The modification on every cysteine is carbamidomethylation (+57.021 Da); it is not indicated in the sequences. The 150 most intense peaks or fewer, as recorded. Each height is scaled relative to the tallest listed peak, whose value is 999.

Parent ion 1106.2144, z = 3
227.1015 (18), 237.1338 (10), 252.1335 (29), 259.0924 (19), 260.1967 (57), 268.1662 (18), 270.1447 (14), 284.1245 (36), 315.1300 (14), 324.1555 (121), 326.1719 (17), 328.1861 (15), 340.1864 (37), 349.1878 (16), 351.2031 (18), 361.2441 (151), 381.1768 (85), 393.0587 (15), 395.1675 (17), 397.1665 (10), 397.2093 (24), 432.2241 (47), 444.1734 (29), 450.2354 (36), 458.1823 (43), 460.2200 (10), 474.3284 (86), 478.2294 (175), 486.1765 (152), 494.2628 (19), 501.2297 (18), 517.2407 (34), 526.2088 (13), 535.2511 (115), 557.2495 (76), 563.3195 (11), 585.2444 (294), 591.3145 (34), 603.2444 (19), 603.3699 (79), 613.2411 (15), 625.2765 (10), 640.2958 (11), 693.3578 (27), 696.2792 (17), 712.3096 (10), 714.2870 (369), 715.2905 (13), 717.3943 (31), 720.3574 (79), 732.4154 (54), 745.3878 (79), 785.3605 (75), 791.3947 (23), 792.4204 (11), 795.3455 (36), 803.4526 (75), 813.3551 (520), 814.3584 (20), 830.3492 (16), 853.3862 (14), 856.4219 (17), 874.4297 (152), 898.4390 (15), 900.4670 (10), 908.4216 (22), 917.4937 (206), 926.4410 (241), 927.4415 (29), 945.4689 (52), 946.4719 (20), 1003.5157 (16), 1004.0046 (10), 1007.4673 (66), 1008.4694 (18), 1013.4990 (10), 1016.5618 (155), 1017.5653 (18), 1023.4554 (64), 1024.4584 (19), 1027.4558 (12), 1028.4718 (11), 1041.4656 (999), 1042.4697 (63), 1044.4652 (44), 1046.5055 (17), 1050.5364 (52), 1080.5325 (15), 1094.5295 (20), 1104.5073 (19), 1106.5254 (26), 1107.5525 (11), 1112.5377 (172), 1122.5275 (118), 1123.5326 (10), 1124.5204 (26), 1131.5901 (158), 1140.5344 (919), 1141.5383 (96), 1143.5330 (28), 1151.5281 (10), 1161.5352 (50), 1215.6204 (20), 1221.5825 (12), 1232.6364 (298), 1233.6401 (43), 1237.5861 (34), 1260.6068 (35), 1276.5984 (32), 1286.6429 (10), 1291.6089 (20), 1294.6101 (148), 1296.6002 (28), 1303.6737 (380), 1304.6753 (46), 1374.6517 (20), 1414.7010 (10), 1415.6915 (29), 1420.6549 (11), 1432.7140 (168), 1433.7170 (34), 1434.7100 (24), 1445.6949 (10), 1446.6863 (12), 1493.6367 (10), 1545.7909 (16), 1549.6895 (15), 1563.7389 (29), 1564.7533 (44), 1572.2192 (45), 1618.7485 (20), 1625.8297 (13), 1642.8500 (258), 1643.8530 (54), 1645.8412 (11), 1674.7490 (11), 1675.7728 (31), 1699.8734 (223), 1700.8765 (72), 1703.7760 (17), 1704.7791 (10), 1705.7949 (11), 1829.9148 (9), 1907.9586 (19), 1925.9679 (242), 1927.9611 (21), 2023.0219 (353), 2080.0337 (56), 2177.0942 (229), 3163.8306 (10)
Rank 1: TSCHVEVLDVPGPPEGPLEATDVNAEEITLK, 0.99
Molecular formula: C143H230N36O52S | Precursor error: +1.0 ppm | Measured neutral mass: 3315.621 Da
What each peak is: 260.20: y2; 361.24: y3; 474.33: y4; 603.37: y5; 732.42: y6; 803.45: y7; 917.49: y8; 1016.56: y9; 1131.59: y10; 1232.64: y11; 1303.67: y12; 1432.71: y13; 1545.79: y14; 1642.85: y15; 1699.87: y16; 1925.97: y18; 2023.02: y19; 2080.03: y20; 2177.09: y21; 486.18: b4; 585.24: b5; 714.29: b6; 813.36: b7; 926.44: b8; 1041.47: b9; 1140.53: b10; 1237.59: b11; 1294.61: b12; 900.47: y8-NH3; 1215.62: y11-NH3; 1286.64: y12-NH3; 1414.70: y13-H2O; 1415.69: y13-NH3; 1625.83: y15-NH3; 1907.96: y18-H2O; 1080.53: y21-NH3++; 696.28: b6-H2O; 795.35: b7-H2O; 908.42: b8-H2O; 1023.46: b9-H2O; 1122.53: b10-H2O; 1276.60: b12-H2O; 458.18: a4; 557.25: a5; 785.36: a7; 898.44: a8; 1112.54: a10; 227.10: int(PE); 237.13: int(HV); 252.13: int(PGP); 259.09: int(EE); 268.17: int(GPL); 284.12: int(PEG); 315.13: int(NAE); 324.16: int(PPE); 328.19: int(VEV); 340.19: int(PLE); 349.19: int(PGPP); 351.20: int(VPGP); 381.18: int(GPPE); 397.17: int(CHV); 397.21: int(EGPL); 444.17: int(NAEE); 478.23: int(PGPPE); 494.26: int(PEGPL); 526.21: int(CHVE); 535.25: int(PGPPEG); 591.31: int(PPEGPL); 715.29: b6 isotope; 814.36: b7 isotope; 927.44: b8 isotope; 1017.57: y9 isotope; 1024.46: b9-H2O isotope; 1042.47: b9 isotope; 1123.53: b10-H2O isotope; 1141.54: b10 isotope; 1233.64: y11 isotope; 1304.68: y12 isotope; 1433.72: y13 isotope; 1434.71: y13 2nd isotope; 1643.85: y15 isotope; 1700.88: y16 isotope

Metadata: This one is from Schistosoma mansoni. Experimental condition: material: esophageal fragment; time: adult, 45 days after mouse infection. The digesting enzyme was trypsin.